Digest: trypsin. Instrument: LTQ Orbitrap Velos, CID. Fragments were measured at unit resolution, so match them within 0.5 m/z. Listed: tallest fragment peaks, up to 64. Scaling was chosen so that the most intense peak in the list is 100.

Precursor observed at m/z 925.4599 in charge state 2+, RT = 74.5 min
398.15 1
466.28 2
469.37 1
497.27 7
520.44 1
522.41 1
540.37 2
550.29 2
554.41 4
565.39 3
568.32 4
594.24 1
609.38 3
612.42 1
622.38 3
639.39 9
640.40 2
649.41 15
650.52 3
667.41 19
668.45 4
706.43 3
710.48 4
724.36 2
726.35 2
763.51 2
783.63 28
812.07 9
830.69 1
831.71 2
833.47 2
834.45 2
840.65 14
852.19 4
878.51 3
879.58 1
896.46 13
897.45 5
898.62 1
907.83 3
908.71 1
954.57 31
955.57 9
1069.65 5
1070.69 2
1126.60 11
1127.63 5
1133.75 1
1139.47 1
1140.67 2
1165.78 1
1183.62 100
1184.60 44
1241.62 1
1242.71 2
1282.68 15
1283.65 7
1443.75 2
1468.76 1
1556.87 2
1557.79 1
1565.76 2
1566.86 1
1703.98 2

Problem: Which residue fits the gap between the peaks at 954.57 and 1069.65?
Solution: Taking the difference yields 115.08, in agreement with aspartate (D), residue mass 115.03.

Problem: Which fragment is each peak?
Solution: 609.38: y5, 710.48: y6 +T, 954.57: y8 +PF, 1069.65: y9 +D, 1126.60: y10 +G, 1183.62: y11 +G, 1282.68: y12 +V, 1565.76: y14 +PW, 783.63: y14²⁺, 812.07: y15²⁺ +G, 840.65: y16²⁺ +G, 568.32: b6, 667.41: b7 +V, 896.46: b10 +GGD, 1140.67: b12 +PF, 1241.62: b13 +T, 1443.75: b15 +SD, 649.41: b7-H2O, 706.43: b8-H2O, 878.51: b10-H2O, 540.37: a6, 639.39: a7, 650.52: b7-H2O+i, 668.45: b7+i, 879.58: b10-H2O+i, 897.45: b10+i, 955.57: y8+i, 1070.69: y9+i, 1127.63: y10+i, 1184.60: y11+i, 1283.65: y12+i, 1566.86: y14+i

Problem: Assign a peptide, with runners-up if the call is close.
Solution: GIGGPWVGGDPFTSDIFK
Estimated confidence: secure

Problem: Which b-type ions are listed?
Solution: b6, b7, b10, b12, b13 and b15.

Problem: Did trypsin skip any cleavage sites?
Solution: None were missed.